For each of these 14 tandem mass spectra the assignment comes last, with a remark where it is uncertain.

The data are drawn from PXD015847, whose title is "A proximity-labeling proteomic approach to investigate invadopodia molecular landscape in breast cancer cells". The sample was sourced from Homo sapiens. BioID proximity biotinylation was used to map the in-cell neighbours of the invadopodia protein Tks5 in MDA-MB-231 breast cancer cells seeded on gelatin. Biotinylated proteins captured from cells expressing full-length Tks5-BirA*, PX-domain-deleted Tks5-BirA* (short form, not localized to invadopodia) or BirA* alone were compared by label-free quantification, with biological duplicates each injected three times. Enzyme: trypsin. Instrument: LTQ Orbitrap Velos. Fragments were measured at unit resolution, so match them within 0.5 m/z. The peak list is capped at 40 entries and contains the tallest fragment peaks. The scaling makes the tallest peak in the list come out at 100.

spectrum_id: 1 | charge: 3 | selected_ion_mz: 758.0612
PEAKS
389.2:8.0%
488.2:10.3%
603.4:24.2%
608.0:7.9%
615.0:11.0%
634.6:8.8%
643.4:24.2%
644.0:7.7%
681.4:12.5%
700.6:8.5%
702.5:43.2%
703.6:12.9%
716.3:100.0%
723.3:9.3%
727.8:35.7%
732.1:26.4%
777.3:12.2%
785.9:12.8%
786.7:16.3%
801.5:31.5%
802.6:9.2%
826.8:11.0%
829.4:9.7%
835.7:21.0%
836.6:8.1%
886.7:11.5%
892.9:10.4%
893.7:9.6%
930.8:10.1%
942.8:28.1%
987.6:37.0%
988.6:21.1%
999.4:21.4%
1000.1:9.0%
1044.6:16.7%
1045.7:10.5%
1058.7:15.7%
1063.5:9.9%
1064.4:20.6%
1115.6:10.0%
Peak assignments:
- 389.2: y3 +IEK
- 603.4: y5 +DV
- 702.5: y6 +V
- 801.5: y7 +V
- 987.6: y8 +E[Carbamidomethyl]
- 1044.6: y9 +G
- 1115.6: y10 +A
- 716.3: b6
- 829.4: b7 +L
- 615.0: b11(2+)
- 643.4: b12(2+) +G
- 785.9: b14(2+) +E[Carbamidomethyl]V
- 835.7: b15(2+) +V
- 892.9: b16(2+) +D
- 942.8: b17(2+) +V
- 634.6: b12-H2O(2+)
- 1063.5: b19(2+) or y19-H2O(2+)
- 703.6: y6 13C
- 802.6: y7 13C
- 988.6: y8 13C
- 1045.7: y9 13C
Suggested sequence: KQENSELSLQAGE[Carbamidomethyl]VVDVIEK, less likely, 35%; alternatively [Carbamidomethyl]-KQENSELSLQAGEVVDVIEK, less likely, 15%; alternatively KQE[Carbamidomethyl]NSELSLQAGEVVDVIEK, less likely, 10%; alternatively KQENSE[Carbamidomethyl]LSLQAGEVVDVIEK, less likely, 5%
Too few site-determining ions to place the modification firmly.

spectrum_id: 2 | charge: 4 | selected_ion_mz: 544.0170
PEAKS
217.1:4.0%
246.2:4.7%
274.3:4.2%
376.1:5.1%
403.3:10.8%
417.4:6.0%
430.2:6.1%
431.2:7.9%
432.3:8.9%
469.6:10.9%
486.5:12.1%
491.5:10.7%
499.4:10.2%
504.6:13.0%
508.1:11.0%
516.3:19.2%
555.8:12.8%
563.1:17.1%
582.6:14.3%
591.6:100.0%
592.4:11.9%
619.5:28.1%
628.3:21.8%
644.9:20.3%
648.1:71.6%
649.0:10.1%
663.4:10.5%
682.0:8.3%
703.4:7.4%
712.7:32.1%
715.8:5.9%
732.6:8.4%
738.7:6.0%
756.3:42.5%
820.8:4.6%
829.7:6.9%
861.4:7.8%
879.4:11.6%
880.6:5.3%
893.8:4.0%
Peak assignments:
- 491.5: y7(2+)
- 555.8: y8(2+) +E
- 591.6: y9(2+) +A
- 648.1: y10(2+) +L
- 712.7: y11(2+) +E
- 756.3: y12(2+) +S
- 504.6: y12(3+)
- 829.7: y13(2+) +F
- 274.3: b2 +C[Carbamidomethyl]L
- 403.3: b3 +E
- 516.3: b4 +L
- 663.4: b5 +F
- 879.4: b7 +SE
- 703.4: y11-H2O(2+)
- 861.4: b7-H2O
- 246.2: a2
- 880.6: b7 13C
Suggested sequence: C[Carbamidomethyl]LELFSELAEDKE[Carbamidomethyl]NYKK, less likely, 25%; alternatively C[Carbamidomethyl]LELFSELAEDKENYK[Carbamidomethyl]K, less likely, 15%; alternatively C[Carbamidomethyl]LELFSELAED[Carbamidomethyl]KENYKK, less likely, 15%; alternatively C[Carbamidomethyl]LELFSELAE[Carbamidomethyl]DKENYKK, less likely, 10%
Too few site-determining ions to place the modification firmly.

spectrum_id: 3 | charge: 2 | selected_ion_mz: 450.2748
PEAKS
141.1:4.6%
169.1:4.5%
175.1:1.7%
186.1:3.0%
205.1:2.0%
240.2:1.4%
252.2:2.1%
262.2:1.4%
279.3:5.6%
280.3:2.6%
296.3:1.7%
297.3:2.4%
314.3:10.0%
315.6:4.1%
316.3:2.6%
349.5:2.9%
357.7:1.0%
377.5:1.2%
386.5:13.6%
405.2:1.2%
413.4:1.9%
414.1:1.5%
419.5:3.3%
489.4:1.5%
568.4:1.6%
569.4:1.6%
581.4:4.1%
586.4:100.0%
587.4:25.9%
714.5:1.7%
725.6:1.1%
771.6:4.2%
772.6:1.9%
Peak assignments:
- 262.2: y2 +SR
- 586.4: y5 +PNL
- 186.1: b1 +[Carbamidomethyl]-K
- 314.3: b2 +K
- 297.3: b2-NH3
- 587.4: y5 13C
Suggested sequence: [Carbamidomethyl]-KKPNLSR, about even, 50%; alternatively K[Carbamidomethyl]KPNLSR, less likely, 20%
Too few site-determining ions to place the modification firmly.

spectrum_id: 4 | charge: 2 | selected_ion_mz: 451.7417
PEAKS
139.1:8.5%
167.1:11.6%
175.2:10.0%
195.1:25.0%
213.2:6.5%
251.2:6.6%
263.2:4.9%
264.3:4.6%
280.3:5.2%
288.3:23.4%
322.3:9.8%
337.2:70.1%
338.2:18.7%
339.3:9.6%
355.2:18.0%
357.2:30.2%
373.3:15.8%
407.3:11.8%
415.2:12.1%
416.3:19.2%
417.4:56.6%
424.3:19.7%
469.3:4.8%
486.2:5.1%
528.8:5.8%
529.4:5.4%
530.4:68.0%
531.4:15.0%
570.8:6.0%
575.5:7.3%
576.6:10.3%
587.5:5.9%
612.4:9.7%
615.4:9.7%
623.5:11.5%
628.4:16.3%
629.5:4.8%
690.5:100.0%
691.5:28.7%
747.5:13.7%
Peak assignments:
- 175.2: y1 +R
- 288.3: y2 +I
- 417.4: y3 +E
- 530.4: y4 +L
- 690.5: y5 +C[Carbamidomethyl]
- 747.5: y6 +G
- 213.2: b2 +[Acetyl]-LG
- 373.3: b3 +C[Carbamidomethyl]
- 486.2: b4 +L
- 615.4: b5 +E
- 195.1: b2-H2O
- 355.2: b3-H2O
- 469.3: b4-NH3
- 531.4: y4 13C
- 691.5: y5 13C
Suggested sequence: [Acetyl]-LGC[Carbamidomethyl]LEIR, more likely than not, 70%; alternatively [Acetyl]-LGC[Carbamidomethyl]LELR, less likely, 15%
Mass alone cannot separate the I and L versions.

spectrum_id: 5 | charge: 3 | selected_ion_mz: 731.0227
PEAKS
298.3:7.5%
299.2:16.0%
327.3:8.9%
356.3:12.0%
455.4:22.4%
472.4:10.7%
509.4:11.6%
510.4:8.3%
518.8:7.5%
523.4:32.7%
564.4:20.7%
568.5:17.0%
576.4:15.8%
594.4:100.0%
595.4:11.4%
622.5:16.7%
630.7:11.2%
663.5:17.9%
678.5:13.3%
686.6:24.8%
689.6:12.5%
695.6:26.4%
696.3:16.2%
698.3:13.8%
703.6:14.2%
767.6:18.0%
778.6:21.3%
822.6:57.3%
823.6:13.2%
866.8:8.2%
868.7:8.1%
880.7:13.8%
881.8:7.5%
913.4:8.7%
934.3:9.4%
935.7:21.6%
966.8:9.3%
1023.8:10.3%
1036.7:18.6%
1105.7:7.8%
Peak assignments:
- 767.6: y6
- 880.7: y7 +L
- 564.4: b4
- 663.5: b5 +V
- 778.6: b6 +D
- 966.8: b16(2+)
- 881.8: y7 13C
Suggested sequence: [Carbamidomethyl]-HIQQVDC[Carbamidomethyl]SGNDLEQLHIK, less likely, 25%; alternatively H[Carbamidomethyl]IQQVDC[Carbamidomethyl]SGNDLEQLHIK, less likely, 10%
Too few site-determining ions to place the modification firmly.

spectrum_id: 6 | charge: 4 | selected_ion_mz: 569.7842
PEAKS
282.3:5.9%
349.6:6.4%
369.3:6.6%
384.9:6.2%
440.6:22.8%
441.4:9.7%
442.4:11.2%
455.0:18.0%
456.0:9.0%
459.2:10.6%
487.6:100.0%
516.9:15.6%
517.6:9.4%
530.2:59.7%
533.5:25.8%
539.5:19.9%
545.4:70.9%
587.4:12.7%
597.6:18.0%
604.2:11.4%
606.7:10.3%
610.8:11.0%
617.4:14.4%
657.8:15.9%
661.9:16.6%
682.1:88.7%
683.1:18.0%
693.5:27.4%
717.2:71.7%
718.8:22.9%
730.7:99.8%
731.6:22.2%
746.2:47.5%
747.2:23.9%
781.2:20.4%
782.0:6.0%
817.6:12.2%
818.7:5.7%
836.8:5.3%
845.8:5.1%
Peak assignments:
- 682.1: y13(2+)
- 455.0: y13(3+)
- 730.7: y14(2+) +P
- 487.6: y14(3+)
- 781.2: y15(2+) +T
- 845.8: y16(2+) +E
- 717.2: y21(3+)
- 459.2: b5
- 587.4: b6 +K
- 606.7: b12(2+) or y17(3+)
Suggested sequence: KASGDKETPPAEGEGH[Carbamidomethyl]EAPIAK, less likely, 30%; alternatively KASGDKETPPAEGEGHE[Carbamidomethyl]APIAK, less likely, 20%; alternatively KASGDKETPPAEGE[Carbamidomethyl]GHEAPIAK, less likely, 15%
Too few site-determining ions to place the modification firmly.

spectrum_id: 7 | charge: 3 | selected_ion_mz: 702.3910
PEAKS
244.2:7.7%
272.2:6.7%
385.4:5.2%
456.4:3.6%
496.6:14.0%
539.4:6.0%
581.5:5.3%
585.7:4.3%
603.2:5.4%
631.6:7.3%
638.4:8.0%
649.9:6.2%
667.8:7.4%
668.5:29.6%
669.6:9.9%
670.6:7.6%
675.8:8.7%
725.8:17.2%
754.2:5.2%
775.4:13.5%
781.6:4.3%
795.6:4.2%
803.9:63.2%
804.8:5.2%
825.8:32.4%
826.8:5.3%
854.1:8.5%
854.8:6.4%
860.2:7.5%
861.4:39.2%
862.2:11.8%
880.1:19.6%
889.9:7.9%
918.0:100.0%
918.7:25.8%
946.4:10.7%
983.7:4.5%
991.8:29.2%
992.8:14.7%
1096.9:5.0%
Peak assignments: -
Suggested sequence: no confident match

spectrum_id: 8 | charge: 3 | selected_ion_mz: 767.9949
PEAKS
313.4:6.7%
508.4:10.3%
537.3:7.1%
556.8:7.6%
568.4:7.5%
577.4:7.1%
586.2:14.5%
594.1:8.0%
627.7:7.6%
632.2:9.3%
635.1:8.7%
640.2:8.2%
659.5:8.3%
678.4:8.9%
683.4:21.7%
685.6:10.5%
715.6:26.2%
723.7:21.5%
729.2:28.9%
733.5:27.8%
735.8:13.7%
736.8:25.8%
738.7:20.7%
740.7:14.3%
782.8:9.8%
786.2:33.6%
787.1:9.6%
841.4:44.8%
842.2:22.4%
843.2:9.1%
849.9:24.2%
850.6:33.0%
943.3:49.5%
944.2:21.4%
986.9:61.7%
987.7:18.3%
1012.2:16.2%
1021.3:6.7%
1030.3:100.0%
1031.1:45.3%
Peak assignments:
- 683.4: y5
- 627.7: y11(2+)
- 685.6: y12(2+) +D
- 729.2: y13(2+) +S
- 786.2: y14(2+) +N
- 849.9: y15(2+) +Q
- 943.3: y16(2+) +W
- 986.9: y17(2+) +S
- 586.2: b5-H2O
- 1030.3: y18(2+) or b9-H2O
Suggested sequence: DQSSWQNSDASQEVGGH[Carbamidomethyl]QER, less likely, 25%; alternatively DQSSWQNSDASQE[Carbamidomethyl]VGGHQER, less likely, 20%; alternatively DQSSWQNSDASQEVGGHQE[Carbamidomethyl]R, less likely, 20%; alternatively DQSSWQNSD[Carbamidomethyl]ASQEVGGHQER, less likely, 5%
Too few site-determining ions to place the modification firmly.

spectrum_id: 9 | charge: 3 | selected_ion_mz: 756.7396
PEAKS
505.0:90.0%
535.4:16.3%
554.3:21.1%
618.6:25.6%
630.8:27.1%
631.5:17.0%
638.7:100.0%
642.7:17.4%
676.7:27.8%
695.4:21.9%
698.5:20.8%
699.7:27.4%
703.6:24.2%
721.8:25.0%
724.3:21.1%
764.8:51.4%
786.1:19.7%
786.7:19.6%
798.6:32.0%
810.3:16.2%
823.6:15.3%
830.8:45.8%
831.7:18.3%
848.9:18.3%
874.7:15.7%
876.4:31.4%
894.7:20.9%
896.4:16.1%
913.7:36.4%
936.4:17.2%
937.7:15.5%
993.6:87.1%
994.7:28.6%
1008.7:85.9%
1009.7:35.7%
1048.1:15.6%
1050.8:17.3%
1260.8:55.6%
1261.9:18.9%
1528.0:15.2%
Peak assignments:
- 798.6: y8
- 1008.7: y10 +PI
- 505.0: y10(2+)
- 554.3: y11(2+) +V
- 638.7: y13(2+) +PA
- 786.1: y16(2+) +PVV
- 698.5: b7
- 993.6: b10 +PVV
- 1260.8: b13 +PAV
- 1528.0: b16 +PIG
- 764.8: b16(2+)
- 994.7: b10 13C
- 1009.7: y10 13C
- 1261.9: b13 13C
Suggested sequence: [Acetyl]-ASPSPTDPVVPAVPIGPPPAGFR, less likely, 35%

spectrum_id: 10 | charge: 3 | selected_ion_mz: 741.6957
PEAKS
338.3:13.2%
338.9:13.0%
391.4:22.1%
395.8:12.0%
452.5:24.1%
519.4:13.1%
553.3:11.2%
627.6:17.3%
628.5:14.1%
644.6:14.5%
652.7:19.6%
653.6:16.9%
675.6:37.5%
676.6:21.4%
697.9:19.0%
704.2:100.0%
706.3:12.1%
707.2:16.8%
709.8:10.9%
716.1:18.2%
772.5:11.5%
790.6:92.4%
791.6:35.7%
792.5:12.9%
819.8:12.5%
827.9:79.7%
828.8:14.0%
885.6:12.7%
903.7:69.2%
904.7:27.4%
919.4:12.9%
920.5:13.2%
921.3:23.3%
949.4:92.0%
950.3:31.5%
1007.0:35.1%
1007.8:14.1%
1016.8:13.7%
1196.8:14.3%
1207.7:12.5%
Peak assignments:
- 391.4: y3 +PFK
- 519.4: y4 +K
- 675.6: y6 +GV
- 338.3: y6(2+)
- 790.6: y7 +D
- 395.8: y7(2+)
- 903.7: y8 +L
- 452.5: y8(2+)
- 1016.8: y9 +I
- 827.9: y13(2+)
- 920.5: y14(2+) +W
- 949.4: y15(2+) +G
- 704.2: y17(3+) +PN[Deamidated]
- 919.4: b7
- 1207.7: b9 +C[Carbamidomethyl]Q
- 772.5: y7-H2O
- 885.6: y8-H2O
- 553.3: b5-NH3
- 676.6: y6 13C
- 791.6: y7 13C
- 904.7: y8 13C
Suggested sequence: NPN[Deamidated]GWWYC[Carbamidomethyl]QILDGVKPFK, more likely than not, 70%; alternatively N[Deamidated]PNGWWYC[Carbamidomethyl]QILDGVKPFK, less likely, 25%
Too few site-determining ions to place the modification firmly.
Species: Homo sapiens

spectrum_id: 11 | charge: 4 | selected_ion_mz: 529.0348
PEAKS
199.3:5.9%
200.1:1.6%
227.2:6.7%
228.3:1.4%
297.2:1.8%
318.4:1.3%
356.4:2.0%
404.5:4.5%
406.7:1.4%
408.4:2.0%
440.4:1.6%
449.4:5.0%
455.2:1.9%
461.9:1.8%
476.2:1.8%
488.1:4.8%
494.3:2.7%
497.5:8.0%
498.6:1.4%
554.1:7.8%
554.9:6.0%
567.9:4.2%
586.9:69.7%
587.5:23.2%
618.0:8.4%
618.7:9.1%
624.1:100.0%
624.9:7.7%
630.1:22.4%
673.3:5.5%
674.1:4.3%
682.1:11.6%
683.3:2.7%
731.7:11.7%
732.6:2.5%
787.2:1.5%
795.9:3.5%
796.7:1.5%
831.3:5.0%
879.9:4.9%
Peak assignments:
- 404.5: y5(2+)
- 497.5: y7(2+) +AD
- 554.1: y8(2+) +L
- 618.0: y9(2+) +Q
- 682.1: y10(2+) +Q
- 731.7: y11(2+) +V
- 586.9: y14(3+) +PAQ
- 630.1: y15(3+) +E
- 227.2: b2 +LL
- 356.4: b3 +E
- 587.5: b11-H2O(2+)
- 199.3: a2
Suggested sequence: LLEPAQVQQLADKYH[Carbamidomethyl]FR, about even, 45%; alternatively LLEPAQVQQLADK[Carbamidomethyl]YHFR, less likely, 15%; alternatively LLEPAQVQQLAD[Carbamidomethyl]KYHFR, less likely, 10%
Too few site-determining ions to place the modification firmly.

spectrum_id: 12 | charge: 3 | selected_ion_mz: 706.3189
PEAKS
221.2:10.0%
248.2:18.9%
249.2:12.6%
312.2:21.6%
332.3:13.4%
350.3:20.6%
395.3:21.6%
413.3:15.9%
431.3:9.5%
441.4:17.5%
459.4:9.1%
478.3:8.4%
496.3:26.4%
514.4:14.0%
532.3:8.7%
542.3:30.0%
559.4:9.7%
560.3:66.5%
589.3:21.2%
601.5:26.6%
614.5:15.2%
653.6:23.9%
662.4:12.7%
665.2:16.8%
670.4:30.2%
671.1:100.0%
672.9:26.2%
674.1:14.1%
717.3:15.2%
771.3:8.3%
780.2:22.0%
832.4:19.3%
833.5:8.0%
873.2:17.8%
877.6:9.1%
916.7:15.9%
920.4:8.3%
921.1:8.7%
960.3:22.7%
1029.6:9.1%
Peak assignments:
- 532.3: y5
- 589.3: y6 +G
- 717.3: y7 +Q
- 832.4: y8 +D
- 601.5: y11(2+) +PSK[Carbamidomethyl]
- 780.2: y14(2+) +NEN
- 873.2: y15(2+) +W
- 916.7: y16(2+) +S
- 960.3: y17(2+) +S
- 672.9: y18(3+) +P
- 559.4: b5
- 877.6: b15-H2O(2+)
- 514.4: y5-H2O or y14-H2O(3+)
- 833.5: y8 13C
Suggested sequence: TPSSWNENPSK[Carbamidomethyl]DQGWGGGR, about even, 40%; alternatively TPSSWNE[Carbamidomethyl]NPSKDQGWGGGR, less likely, 20%; alternatively TPSSWNENPSKD[Carbamidomethyl]QGWGGGR, less likely, 10%
Too few site-determining ions to place the modification firmly.

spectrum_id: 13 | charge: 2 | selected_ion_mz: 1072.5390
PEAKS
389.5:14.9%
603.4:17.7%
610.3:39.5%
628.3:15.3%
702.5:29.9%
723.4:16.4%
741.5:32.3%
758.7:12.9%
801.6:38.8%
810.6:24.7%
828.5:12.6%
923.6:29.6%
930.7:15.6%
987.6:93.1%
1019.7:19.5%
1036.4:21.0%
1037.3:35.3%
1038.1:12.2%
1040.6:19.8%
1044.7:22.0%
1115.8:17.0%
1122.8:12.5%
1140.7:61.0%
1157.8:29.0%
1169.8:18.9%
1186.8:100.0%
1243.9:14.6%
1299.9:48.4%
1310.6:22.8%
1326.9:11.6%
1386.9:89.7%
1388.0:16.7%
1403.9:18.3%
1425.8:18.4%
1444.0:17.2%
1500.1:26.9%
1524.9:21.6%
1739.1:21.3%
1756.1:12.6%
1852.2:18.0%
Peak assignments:
- 389.5: y3 +IEK
- 603.4: y5 +DV
- 702.5: y6 +V
- 801.6: y7 +V
- 930.7: y8 +E
- 987.6: y9 +G
- 1186.8: y11 +QA
- 1299.9: y12 +L
- 1386.9: y13 +S
- 1500.1: y14 +L
- 758.7: b6
- 1157.8: b10
- 1756.1: b16
- 1169.8: y11-NH3
- 628.3: b5-NH3
- 828.5: b7-NH3
- 1140.7: b10-NH3
- 1425.8: b13-NH3
- 1524.9: b14-NH3
- 1739.1: b16-NH3
- 741.5: b6-NH3 or y14-H2O(2+)
- 1388.0: y13 13C
Suggested sequence: QE[Carbamidomethyl]NSELSLQAGEVVDVIEK, less likely, 35%; alternatively QENSE[Carbamidomethyl]LSLQAGEVVDVIEK, less likely, 30%
Too few site-determining ions to place the modification firmly.

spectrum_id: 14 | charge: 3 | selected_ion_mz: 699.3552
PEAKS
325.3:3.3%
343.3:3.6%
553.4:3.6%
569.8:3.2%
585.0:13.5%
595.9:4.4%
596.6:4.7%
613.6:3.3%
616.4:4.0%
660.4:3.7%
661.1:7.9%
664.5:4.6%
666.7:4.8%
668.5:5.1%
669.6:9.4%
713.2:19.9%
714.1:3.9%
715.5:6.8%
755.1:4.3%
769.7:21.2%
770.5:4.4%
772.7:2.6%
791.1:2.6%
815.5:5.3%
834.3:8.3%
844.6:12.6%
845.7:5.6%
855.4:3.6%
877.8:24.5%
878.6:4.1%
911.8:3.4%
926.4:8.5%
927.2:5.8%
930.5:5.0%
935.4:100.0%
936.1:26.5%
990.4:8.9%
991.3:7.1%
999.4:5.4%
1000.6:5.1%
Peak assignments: -
Suggested sequence: unidentified